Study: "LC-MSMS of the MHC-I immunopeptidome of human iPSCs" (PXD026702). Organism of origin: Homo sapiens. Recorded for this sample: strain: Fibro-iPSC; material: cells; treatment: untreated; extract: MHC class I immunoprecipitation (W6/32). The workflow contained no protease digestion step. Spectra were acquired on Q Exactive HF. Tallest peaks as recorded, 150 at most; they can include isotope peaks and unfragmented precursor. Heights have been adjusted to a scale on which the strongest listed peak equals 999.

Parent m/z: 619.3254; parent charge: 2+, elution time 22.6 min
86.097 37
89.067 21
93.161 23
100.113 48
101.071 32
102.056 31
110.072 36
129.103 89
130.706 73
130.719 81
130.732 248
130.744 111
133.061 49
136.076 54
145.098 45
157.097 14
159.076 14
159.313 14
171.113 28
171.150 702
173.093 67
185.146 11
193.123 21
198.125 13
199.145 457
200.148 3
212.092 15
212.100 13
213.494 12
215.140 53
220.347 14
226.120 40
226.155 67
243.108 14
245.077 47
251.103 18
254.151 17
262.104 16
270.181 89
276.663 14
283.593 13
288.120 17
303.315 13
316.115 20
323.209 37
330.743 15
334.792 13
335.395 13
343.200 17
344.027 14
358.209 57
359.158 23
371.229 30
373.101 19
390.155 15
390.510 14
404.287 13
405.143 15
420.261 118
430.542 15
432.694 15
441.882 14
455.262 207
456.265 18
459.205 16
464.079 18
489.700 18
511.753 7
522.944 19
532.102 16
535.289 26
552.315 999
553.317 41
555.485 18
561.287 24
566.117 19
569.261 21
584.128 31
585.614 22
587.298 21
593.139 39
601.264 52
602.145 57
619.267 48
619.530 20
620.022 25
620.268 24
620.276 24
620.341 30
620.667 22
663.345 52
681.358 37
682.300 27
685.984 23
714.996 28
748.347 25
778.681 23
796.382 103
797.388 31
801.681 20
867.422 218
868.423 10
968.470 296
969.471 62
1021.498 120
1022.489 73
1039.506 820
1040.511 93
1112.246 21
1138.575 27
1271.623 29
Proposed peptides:
#1 VVATADEPPPKN	confident, 99%
Mods: none | Formula: C54H88N14O19 | Calculated monoisotopic mass: 1236.6350 Da | Mass error: +1.0 ppm | Matched intensity: 70% | Bond coverage: 10 of 11 | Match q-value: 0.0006 | Source protein: E3 ubiquitin-protein ligase TRIM71 (TRIM71, Q2Q1W2) | Measured neutral mass: 1236.636 Da | Residues whose order the peaks leave open: P10-K11
Assignments:
102.06: Imm-E
133.06: y1
145.10: internal-AT-CO
171.11: internal-VA
171.15: a2
173.09: internal-AT
199.15: b2
200.15: b2 13C
226.16: internal-PK
245.08: internal-DE
270.18: b3
288.12: internal-TAD
316.12: internal-ADE
323.21: internal-PPK
343.20: internal-VATA
358.21: y3
359.16: internal-ATAD
371.23: b4
420.26: internal-PPPK
455.26: y4
456.27: y4 13C
535.29: y5-NH3
552.32: y5
553.32: y5 13C
663.35: y6-H2O
681.36: y6
796.38: y7
797.39: y7 13C
867.42: y8
868.42: y8 13C
968.47: y9
969.47: y9 13C
1021.50: y10-H2O
1022.49: y10-NH3
1039.51: y10
1040.51: y10 13C
1138.58: y11